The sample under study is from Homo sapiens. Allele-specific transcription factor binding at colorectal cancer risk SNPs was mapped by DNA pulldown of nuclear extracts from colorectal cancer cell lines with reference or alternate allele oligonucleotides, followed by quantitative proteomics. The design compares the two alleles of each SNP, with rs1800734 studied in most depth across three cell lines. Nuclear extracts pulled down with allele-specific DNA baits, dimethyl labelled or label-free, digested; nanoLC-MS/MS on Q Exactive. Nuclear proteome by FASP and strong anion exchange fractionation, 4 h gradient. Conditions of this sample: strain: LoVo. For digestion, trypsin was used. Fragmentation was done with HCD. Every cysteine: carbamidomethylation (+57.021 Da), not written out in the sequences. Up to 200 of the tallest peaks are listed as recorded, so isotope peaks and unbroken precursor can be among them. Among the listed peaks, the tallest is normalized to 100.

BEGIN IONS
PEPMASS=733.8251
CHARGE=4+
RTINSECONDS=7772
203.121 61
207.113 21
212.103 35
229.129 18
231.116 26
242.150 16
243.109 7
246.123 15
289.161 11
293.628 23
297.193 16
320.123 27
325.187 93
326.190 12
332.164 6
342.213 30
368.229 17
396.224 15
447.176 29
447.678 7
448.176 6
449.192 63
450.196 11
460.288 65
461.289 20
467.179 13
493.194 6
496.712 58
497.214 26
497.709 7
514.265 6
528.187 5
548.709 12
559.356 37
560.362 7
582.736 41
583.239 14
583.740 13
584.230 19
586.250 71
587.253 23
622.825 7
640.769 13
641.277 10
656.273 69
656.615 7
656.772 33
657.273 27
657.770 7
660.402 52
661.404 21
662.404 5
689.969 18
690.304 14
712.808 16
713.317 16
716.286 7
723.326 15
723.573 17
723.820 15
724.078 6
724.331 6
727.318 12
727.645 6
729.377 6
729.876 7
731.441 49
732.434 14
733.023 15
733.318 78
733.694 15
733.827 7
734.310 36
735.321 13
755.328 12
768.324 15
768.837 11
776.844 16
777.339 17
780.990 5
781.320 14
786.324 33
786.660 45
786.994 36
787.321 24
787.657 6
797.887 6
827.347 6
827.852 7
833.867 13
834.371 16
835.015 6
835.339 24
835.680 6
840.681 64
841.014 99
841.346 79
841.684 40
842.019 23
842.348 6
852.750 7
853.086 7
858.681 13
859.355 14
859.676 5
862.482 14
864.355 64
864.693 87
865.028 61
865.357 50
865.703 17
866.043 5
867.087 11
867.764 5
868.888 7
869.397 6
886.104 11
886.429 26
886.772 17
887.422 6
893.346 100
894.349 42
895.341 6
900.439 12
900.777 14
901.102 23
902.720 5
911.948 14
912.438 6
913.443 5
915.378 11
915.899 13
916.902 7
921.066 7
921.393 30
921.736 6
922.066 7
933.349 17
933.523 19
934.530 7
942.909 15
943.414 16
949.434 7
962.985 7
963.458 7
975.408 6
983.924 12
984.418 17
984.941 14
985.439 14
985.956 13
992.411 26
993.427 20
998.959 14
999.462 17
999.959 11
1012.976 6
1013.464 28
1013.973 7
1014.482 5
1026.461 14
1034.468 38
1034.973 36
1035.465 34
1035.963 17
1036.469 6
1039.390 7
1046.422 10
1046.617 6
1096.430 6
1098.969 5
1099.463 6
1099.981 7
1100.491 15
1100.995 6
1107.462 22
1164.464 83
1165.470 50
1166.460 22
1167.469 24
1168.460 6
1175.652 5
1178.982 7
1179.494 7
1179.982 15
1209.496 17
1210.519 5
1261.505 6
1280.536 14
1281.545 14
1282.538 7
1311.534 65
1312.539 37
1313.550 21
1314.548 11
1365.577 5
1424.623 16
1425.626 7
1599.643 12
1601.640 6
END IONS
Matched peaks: b2-NH3 = 212.103, b2 = 229.129, QL internal = 242.150, NQ internal = 243.109, y2 = 289.161, y4 2+ = 293.628, FGD internal = 320.123, b3-NH3 = 325.187, b3-NH3 iso1 = 326.190, b3 = 342.213, b4-NH3 = 396.224, y6 2+ = 447.176, y6 2+ iso1 = 447.678, y6 2+ iso2 = 448.176, y3 = 449.192, y3 iso1 = 450.196, y7 2+ = 496.712, y7 2+ iso1 = 497.214, CETH internal = 528.187, y9 2+ = 582.736, y9 2+ iso1 = 583.239, y9 2+ iso2 = 583.740, y4 = 586.250, y4 iso1 = 587.253, y10 2+ = 656.273, y10 2+ iso1 = 656.772, y10 2+ iso2 = 657.273, y10 2+ iso3 = 657.770, y16 3+ = 689.969, y16 3+ iso1 = 690.304, y11 2+ = 712.808, y5-NH3 = 716.286, parent 4+ = 733.827, y12-NH3 2+ = 768.324, y12 2+ = 776.844, y12 2+ iso1 = 777.339, y18 3+ = 786.324, y18 3+ iso1 = 786.660, y18 3+ iso2 = 786.994, y13 2+ = 833.867, y13 2+ iso1 = 834.371, y19 3+ = 840.681, y19 3+ iso1 = 841.014, y19 3+ iso2 = 841.346, y19 3+ iso3 = 841.684, y20 3+ = 864.355, y20 3+ iso1 = 864.693, y20 3+ iso2 = 865.028, y20 3+ iso3 = 865.357, y6 = 893.346, y6 iso1 = 894.349, y22 3+ = 921.066, y15 2+ = 983.924, y15 2+ iso1 = 984.418, y7 = 992.411, y17 2+ = 1098.969, y17 2+ iso1 = 1099.463, b18 2+ = 1100.491, b18 2+ iso1 = 1100.995, y9 = 1164.464, y9 iso1 = 1165.470, y18 2+ = 1178.982, y18 2+ iso1 = 1179.494, y10 = 1311.534, y10 iso1 = 1312.539, y10 iso2 = 1313.550, y10 iso3 = 1314.548, y11 = 1424.623, y11 iso1 = 1425.626
Match: [Carbamyl]-KGLAYCETHYNQLFGDVCFHCNR
Probability correct: 99%
Molecular formula: C126H182N38O38S3
Calculated mass: 2931.2639 Da
Share of listed intensity explained: 53%
Protein match: LIM and senescent cell antigen-like-containing domain protein 1 (LIMS1, P48059)
Organism: Homo sapiens
Precursor neutral mass: 2931.271 Da
Order not shown by the fragments: H9-Y10, G15-D16, N22-R23